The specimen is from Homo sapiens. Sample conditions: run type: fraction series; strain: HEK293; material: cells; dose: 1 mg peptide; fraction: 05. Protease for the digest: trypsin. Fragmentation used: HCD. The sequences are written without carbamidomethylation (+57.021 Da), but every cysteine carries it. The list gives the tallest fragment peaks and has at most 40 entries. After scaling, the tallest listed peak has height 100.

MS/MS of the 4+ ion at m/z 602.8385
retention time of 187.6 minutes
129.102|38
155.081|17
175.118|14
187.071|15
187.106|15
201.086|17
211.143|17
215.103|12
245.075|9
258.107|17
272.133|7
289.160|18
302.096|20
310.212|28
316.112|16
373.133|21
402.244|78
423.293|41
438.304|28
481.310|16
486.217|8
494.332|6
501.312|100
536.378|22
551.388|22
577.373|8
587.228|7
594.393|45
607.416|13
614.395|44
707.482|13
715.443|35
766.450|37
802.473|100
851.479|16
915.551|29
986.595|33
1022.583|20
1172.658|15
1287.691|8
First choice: [Carbamyl]-KPLVIIAEDVDGEALSTLVLNR, very strong, 99%
Modified residues: carbamylation on the N-terminus
Elemental formula: C106H182N28O35
Theoretical neutral mass: 2407.3322 Da
Bonds covered: 15 of 21
From protein: 60 kDa heat shock protein, mitochondrial (HSPD1, P10809)
Species: Homo sapiens
Observed mass: 2407.325 Da
Order not shown by the fragments: K1-V4, A7-D9, G12-E13
Explained peaks: {"175.118": "y1 +R", "289.160": "y2 +N", "402.244": "y3 +L", "501.312": "y4 +V", "614.395": "y5 +L", "715.443": "y6 +T", "802.473": "y7 +S", "915.551": "y8 +L", "986.595": "y9 +A", "1172.658": "y11 +GE", "1287.691": "y12 +D", "481.310": "b4", "594.393": "b5 +I", "707.482": "b6 +I", "1022.583": "b9 +AED", "272.133": "y2-NH3", "577.373": "b5-NH3", "187.071": "GE internal", "187.106": "DV-CO internal", "201.086": "AE internal", "211.143": "PL internal", "215.103": "DV internal", "245.075": "ED internal", "258.107": "GEA internal", "302.096": "DGE internal", "310.212": "PLV internal", "316.112": "AED internal", "373.133": "DGEA internal", "423.293": "PLVI internal", "536.378": "PLVII internal", "607.416": "PLVIIA internal"}